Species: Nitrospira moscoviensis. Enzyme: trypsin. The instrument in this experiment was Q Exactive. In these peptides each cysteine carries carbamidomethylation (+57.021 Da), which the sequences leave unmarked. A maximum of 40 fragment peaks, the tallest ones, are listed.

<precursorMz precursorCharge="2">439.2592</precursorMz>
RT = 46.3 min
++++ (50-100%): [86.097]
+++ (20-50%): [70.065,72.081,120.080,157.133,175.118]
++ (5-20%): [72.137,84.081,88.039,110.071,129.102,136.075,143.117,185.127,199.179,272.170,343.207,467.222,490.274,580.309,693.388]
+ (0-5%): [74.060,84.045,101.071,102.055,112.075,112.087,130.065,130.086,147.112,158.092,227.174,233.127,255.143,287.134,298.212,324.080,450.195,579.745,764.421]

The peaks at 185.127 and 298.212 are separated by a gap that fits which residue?
Here the gap is 113.085, a match for leucine or isoleucine (L/I) with its residue mass of 113.084.

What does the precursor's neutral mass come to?
First m/z − 1.00728, then × 2: 876.504 Da.

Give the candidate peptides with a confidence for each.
{"LALLYER": "99%"}

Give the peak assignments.
175.118 -> y1; 467.222 -> y3; 580.309 -> y4; 693.388 -> y5; 764.421 -> y6; 185.127 -> b2; 298.212 -> b3; 158.092 -> y1-NH3; 287.134 -> y2-NH3; 450.195 -> y3-NH3; 157.133 -> a2; 199.179 -> internal LL-CO; 227.174 -> internal LL; 84.045 -> E-H2O immonium; 86.097 -> L/I immonium; 102.055 -> E immonium; 112.087 -> R-NH3 immonium; 136.075 -> Y immonium

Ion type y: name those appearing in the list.
y1, y3, y4, y5 and y6.

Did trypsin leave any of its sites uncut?
None.

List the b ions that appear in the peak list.
b2 and b3.

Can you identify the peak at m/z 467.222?
You are looking at y3 at m/z 467.222, which corresponds to the last 3 residues (YER), charge 1+.